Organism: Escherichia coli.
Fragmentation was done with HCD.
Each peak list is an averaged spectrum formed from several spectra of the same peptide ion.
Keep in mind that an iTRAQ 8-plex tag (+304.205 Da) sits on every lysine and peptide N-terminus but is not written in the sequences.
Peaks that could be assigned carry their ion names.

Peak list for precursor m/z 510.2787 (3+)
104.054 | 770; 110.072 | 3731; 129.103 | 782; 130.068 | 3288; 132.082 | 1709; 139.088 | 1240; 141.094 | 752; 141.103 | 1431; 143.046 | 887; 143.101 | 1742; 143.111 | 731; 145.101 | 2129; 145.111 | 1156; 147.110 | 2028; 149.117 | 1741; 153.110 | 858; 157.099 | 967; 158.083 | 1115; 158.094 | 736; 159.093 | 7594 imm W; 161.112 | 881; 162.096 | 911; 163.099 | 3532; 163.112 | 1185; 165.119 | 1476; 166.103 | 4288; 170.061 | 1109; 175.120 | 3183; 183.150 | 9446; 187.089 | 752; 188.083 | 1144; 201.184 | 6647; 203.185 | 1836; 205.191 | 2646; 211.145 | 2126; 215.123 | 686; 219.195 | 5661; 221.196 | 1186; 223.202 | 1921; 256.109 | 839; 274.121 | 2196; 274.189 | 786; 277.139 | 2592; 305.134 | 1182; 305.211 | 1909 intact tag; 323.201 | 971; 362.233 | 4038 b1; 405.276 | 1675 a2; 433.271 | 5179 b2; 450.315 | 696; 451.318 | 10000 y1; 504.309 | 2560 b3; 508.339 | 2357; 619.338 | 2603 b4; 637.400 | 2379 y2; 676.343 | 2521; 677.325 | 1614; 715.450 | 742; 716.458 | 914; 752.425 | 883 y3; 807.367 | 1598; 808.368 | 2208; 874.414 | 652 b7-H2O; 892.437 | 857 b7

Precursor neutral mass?
1527.814 Da, which is the difference m/z − 1.00728 multiplied by 3.

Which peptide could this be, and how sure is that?
GAADGTN[Deamidated]WK (secure)

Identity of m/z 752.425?
For m/z 752.425, the assignment is y3: the last 3 residues (NWK), charge 1+.

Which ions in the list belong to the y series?
y1, y2 and y3.

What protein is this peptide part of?
D-galactose/methyl-galactoside binding periplasmic protein MglB (mglB, P0AEE5), residues 300 to 308.

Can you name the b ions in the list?
b1, b2, b3, b4 and b7.